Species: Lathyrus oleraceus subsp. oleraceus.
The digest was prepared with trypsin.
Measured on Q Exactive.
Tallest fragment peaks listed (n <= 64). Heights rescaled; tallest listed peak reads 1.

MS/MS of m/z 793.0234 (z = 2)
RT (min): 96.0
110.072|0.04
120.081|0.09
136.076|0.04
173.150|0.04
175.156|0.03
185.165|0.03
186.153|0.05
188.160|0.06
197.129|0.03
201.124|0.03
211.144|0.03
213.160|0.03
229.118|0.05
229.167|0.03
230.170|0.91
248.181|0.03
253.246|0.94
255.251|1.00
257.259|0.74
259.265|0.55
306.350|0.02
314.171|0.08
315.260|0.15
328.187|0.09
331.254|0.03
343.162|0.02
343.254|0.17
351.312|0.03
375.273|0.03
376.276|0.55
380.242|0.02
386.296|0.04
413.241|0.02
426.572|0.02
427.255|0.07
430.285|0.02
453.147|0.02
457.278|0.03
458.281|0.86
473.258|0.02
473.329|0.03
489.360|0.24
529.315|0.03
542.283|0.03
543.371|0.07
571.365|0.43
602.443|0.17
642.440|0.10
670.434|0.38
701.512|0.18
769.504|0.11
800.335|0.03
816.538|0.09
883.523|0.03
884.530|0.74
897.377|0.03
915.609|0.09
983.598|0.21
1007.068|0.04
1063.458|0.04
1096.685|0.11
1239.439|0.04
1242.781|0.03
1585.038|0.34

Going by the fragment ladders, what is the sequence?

The neutral mass is 1584.032 Da for the 2+ precursor at m/z 793.0234.

y series, C-terminal end first, starting from the mass of water plus a proton (19.018):
y1 376.276: +357.258 = K(+229.16)
y2 489.360: +113.084 = L/I
y3 602.443: +113.083 = L/I
y4 701.512: +99.069 = V
y5 816.538: +115.026 = D
y6 915.609: +99.071 = V
y? 1242.781: +327.172 = residues left unassigned
Beyond the last y ion, up to the whole peptide (MH+): 342.26 = L/I with the terminal +229.16

b ions in order from the N-terminus, measured from a proton (1.007):
b1 343.254: +342.247 = L/I with the terminal +229.16
b2 458.281: +115.027 = D
b3 571.365: +113.084 = L/I
b4 670.434: +99.069 = V
b5 769.504: +99.070 = V
b6 884.530: +115.026 = D
b7 983.598: +99.068 = V
b8 1096.685: +113.087 = L/I
Delta mass, final b ion to full peptide (MH+ minus water): 470.34 = maybe K(+229.16) + L/I; order not shown

So the match is [TMT6plex]-IDLVVDVLIK[TMT6plex], and its mass works out to 1584.027 Da. These steps cannot tell L from I.

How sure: 0.99
Identified fragments: 230.17 -> intact tag, 458.28 -> b2, 884.53 -> b6, 376.28 -> y1, 571.37 -> b3, 670.43 -> b4, 1585.04 -> precursor, 489.36 -> y2, 983.60 -> b7, 701.51 -> y4, 343.25 -> b1, 602.44 -> y3, 315.26 -> a1, 1096.69 -> b8, 769.50 -> b5, 642.44 -> a4, 328.19 -> int(DLV), 816.54 -> y5, 915.61 -> y6, 314.17 -> int(VVD), 543.37 -> a3, 427.26 -> int(DLVV), 229.12 -> int(DL), 1242.78 -> y9, 201.12 -> int(DL-CO), 185.17 -> int(LV-CO), 213.16 -> int(LV), 430.29 -> a2, 413.24 -> int(VVDV)